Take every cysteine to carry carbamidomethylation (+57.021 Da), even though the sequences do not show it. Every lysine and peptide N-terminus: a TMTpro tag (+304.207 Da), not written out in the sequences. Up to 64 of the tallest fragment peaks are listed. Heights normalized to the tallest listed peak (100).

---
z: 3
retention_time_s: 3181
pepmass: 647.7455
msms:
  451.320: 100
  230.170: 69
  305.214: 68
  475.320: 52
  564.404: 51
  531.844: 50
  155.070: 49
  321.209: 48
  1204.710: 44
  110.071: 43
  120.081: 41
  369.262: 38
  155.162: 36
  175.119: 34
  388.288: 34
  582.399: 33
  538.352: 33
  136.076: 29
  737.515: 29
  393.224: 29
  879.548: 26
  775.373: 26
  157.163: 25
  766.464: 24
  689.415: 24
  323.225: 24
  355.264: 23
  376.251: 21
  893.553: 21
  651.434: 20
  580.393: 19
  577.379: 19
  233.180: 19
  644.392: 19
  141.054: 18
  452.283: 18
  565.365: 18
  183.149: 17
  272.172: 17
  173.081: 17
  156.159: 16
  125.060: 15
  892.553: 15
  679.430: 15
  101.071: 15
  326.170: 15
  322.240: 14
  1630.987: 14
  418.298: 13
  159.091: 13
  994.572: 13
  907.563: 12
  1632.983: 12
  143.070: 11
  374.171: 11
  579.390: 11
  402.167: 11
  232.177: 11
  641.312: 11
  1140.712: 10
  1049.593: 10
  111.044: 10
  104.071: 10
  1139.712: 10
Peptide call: KPIDLSDLK
Reliability: 99%
Modified residues: only the fixed ones | Formula: C70[13C]21H156N14[15N]6O24 | Mass error: +1.0 ppm | Protein: Mapk-regulated corepressor-interacting protein 1 (MCRIP1, C9JLW8) | Taxon: Homo sapiens | Observed mass: 1940.215 Da | Specificity: one end was not made by the enzyme
Peak labels: 451.320 [y(1)] | 564.404 [y(2)] | 679.430 [y(3)] | 766.464 [y(4)] | 879.548 [y(5)] | 994.572 [y(6)] | 1204.710 [y(8)] | 737.515 [b(1)] | 369.262 [b(1)++] | 531.844 [b(4)++] | 689.415 [b(7)++] | 326.170 [PID internal] | 641.312 [PIDLSD internal] | 305.214 [tag ion]

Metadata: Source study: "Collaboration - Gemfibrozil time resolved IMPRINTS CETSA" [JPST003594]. Organism: Homo sapiens. The sample: strain: PC3; fraction: 17. Proteins were digested with trypsin. How were the spectra acquired? On Q Exactive, using HCD.